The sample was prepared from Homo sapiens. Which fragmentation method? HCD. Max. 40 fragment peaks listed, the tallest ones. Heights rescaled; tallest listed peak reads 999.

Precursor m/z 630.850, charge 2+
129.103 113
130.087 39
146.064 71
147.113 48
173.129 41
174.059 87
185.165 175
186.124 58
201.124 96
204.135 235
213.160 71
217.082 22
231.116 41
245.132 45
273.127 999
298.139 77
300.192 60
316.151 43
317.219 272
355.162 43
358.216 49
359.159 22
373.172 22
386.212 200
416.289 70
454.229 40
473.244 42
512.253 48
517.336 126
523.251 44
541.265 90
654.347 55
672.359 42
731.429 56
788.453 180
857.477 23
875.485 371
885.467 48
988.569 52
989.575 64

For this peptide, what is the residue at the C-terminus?
Lysine, written K.

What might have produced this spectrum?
{"(ac)-MVLSGVDTVLGK": "high"}

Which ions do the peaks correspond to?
{"y1": 147.113, "y2": 204.135, "y3": 317.219, "y4": 416.289, "y5": 517.336, "y7": 731.429, "y8": 788.453, "y9": 875.485, "y10": 988.569, "b1": 174.059, "b2": 273.127, "b3": 386.212, "b4": 473.244, "y1-H2O": 129.103, "y1-NH3": 130.087, "y2-H2O": 186.124, "y3-NH3": 300.192, "y9-H2O": 857.477, "b5-H2O": 512.253, "a1": 146.064, "a2": 245.132, "a3": 358.216, "int LS-CO": 173.129, "int VL-CO": 185.165, "int LS": 201.124, "int VL": 213.160, "int DT": 217.082, "int VDT-H2O": 298.139, "int VDT": 316.151, "int SGVD": 359.159, "int GVDT": 373.172, "y10 iso1": 989.575}